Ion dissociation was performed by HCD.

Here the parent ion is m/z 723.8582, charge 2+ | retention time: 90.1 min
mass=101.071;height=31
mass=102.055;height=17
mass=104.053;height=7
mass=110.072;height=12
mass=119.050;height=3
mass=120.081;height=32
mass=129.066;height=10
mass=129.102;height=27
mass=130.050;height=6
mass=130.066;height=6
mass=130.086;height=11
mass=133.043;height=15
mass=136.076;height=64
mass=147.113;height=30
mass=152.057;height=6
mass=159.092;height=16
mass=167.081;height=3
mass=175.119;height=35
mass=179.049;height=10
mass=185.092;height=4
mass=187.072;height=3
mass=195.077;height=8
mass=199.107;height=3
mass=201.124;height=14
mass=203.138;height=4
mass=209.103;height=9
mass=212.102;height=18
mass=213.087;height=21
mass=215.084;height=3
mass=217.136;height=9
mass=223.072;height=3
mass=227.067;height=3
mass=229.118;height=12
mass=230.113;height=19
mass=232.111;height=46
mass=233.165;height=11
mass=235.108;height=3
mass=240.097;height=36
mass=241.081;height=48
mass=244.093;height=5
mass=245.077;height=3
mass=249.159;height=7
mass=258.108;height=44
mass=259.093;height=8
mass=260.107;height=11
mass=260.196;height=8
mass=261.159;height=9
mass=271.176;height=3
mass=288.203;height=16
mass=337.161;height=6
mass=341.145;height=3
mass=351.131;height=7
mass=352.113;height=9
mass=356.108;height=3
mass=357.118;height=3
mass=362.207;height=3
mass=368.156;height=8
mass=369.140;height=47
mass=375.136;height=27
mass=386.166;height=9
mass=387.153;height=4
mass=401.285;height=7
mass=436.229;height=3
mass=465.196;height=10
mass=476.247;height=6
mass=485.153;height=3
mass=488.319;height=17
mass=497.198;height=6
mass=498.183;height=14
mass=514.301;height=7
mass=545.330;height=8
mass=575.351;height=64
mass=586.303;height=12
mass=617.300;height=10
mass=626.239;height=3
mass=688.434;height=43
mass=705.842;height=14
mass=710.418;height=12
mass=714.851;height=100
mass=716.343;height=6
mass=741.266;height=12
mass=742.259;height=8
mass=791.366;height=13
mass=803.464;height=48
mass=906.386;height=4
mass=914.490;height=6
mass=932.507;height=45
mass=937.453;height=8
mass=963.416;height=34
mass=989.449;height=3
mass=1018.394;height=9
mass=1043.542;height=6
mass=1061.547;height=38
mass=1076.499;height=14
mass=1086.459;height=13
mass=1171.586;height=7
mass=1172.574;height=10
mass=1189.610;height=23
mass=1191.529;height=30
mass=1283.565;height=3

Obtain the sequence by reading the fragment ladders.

A neutral mass of 1445.702 Da follows from the precursor at m/z 723.8582 with charge 2+.

y-ion series, C-terminus onward, starting at 19.018 (water plus a proton):
y1 175.119: +156.101 = R
y2 288.203: +113.084 = L/I
y3 401.285: +113.082 = L/I
y4 488.319: +87.034 = S
y5 575.351: +87.032 = S
y6 688.434: +113.083 = L/I
y7 803.464: +115.030 = D
y8 932.507: +129.043 = E
y9 1061.547: +129.040 = E
y10 1189.610: +128.063 = Q
End of the y ladder to MH+: 257.10 = perhaps A + W, or C(+57.02) + P, or E + Q (order unknown)

b ladder as read from the N-terminus, with a proton (1.007) as the base:
b2 258.108: +257.101 = perhaps A + W, or C(+57.02) + P, or E + Q (order unknown)
b3 386.166: +128.058 = Q

What the steps support is <gap 257.101>QEEDLSSLLR; they leave the rest open. Any L could be I.

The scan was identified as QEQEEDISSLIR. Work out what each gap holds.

QE weighs 257.101, for the gap of 257.101.
Whole peptide: calculated 1445.700 Da, measured 1445.702.

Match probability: 99%
Peak labels: 101.07 [a1]; 102.06 [imm(E)]; 175.12 [y1]; 201.12 [internal-IS]; 227.07 [internal-ED-H2O]; 229.12 [internal-DI]; 230.11 [a2]; 240.10 [b2-H2O]; 241.08 [b2-NH3]; 245.08 [internal-ED]; 258.11 [b2]; 259.09 [internal-EE]; 271.18 [y2-NH3]; 288.20 [y2]; 368.16 [b3-H2O]; 369.14 [b3-NH3]; 386.17 [b3]; 387.15 [internal-EQE]; 401.29 [y3]; 488.32 [y4]; 497.20 [b4-H2O]; 498.18 [b4-NH3]; 575.35 [y5]; 586.30 [y10-H2O(2+)]; 626.24 [b5-H2O]; 688.43 [y6]; 714.85 [prec-H2O(2+)]; 741.27 [b6-H2O]; 742.26 [b6-NH3]; 803.46 [y7]; 914.49 [y8-H2O]; 932.51 [y8]; 1043.54 [y9-H2O]; 1061.55 [y9]; 1171.59 [y10-H2O]; 1172.57 [y10-NH3]; 1189.61 [y10]